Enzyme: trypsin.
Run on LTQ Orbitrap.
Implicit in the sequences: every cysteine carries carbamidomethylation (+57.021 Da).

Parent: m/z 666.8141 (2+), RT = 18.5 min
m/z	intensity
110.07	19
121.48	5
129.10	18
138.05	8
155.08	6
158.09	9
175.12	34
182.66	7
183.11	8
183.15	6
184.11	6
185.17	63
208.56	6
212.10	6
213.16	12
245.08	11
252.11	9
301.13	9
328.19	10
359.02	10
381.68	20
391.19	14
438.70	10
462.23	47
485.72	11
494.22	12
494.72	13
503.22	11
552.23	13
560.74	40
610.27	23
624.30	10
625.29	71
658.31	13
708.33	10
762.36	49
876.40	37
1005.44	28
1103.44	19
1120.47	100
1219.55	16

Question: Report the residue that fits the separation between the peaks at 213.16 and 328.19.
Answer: Gap: 115.03 | Match: aspartate (D) | Residue mass: 115.03

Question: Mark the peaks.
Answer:
mz,ion
175.12,y1
391.19,y3
462.23,y4
625.29,y5
762.36,y6
381.68,y6^2+
876.40,y7
438.70,y7^2+
1005.44,y8
503.22,y8^2+
1120.47,y9
560.74,y9^2+
1219.55,y10
610.27,y10^2+
213.16,b2
328.19,b3
708.33,b6
158.09,y1-NH3
494.22,y8-H2O^2+
1103.44,y9-NH3
185.17,a2
245.08,internal DE
110.07,imm. H
494.72,y8-H2O^2+ isotope

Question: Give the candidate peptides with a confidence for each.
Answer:
1. LVDENHYASER - 0.99

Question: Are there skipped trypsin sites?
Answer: No.

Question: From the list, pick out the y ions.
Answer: y1, y3, y4, y5, y6, y7, y8, y9 and y10.